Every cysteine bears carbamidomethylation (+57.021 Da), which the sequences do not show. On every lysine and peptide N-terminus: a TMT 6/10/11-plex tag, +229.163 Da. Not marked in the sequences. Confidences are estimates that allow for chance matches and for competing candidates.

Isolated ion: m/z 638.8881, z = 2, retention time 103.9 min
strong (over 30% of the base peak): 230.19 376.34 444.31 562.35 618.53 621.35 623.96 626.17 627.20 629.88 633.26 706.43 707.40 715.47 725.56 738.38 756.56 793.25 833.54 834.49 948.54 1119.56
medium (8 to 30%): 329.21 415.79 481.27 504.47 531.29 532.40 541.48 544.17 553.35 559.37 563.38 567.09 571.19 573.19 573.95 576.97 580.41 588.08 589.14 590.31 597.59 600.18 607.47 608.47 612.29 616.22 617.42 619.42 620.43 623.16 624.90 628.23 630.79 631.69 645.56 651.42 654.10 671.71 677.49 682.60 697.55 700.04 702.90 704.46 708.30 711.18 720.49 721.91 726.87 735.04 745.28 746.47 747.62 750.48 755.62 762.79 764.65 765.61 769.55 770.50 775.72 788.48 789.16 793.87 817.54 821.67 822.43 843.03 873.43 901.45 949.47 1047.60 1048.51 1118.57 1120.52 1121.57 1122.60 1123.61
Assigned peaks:
329.21 → b1
376.34 → y1
444.31 → b2
531.29 → b3
532.40 → b3 13C
562.35 → y2
563.38 → y2 13C
629.88 → precursor-H2O++
633.26 → y3
715.47 → b5
746.47 → y4
833.54 → y5
834.49 → y5 13C
901.45 → b6
948.54 → y6
949.47 → y6 13C
ID: VDSIAWK
Match confidence: 99%
PTMs: only the fixed ones
Elemental formula: C54[13C]8H99N11[15N]2O15
Monoisotopic mass: 1275.7593 Da
Cleavages seen: 6 of 6
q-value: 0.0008
Protein's organism: Homo sapiens
Residues whose order the peaks leave open: none

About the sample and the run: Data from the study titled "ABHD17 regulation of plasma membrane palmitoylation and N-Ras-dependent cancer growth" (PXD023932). Derived from Homo sapiens. Experimental condition: strain: OCI-AML3; material: cells. Protein digestion was performed with trypsin. Fragmented using CID. Fragment masses are of low resolution, good to about 0.5 m/z.